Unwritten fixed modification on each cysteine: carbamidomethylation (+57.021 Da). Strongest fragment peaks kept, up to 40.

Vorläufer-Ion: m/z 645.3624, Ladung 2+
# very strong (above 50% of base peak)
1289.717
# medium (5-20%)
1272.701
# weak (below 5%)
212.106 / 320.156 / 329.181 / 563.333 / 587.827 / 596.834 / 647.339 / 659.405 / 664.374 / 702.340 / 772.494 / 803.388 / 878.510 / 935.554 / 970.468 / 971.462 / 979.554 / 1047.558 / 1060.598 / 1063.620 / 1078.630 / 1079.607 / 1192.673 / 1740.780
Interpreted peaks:
* 1289.717 = precursor
* 979.554 = y7
* 878.510 = y6
* 664.374 = y5
* 1078.630 = y8
* 647.339 = y5-NH3
* 1192.673 = y9
* 1060.598 = y8-H2O
* 212.106 = b2
* 596.834 = y9 2+
* 587.827 = y9-H2O 2+
* 563.333 = y4
Likeliest peptide: PNVTK[+86.0368]TLQFR
Probability: 0.90
Also possible: none
Modifications: hydroxyisobutyrylation on K5 | Share of listed intensity explained: 82% | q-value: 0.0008 | Taxon: Mus musculus | Termini: one end was not made by the enzyme

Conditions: Material from Mus musculus was analysed. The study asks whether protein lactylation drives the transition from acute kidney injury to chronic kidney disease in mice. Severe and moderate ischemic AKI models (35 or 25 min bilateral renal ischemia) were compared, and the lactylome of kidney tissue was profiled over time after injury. The sample: material: kidney. The digesting enzyme was trypsin. Mass spectrometer used: timsTOF Pro. Multiply charged fragments may be listed at their singly charged m/z, since the data were charge-deconvoluted.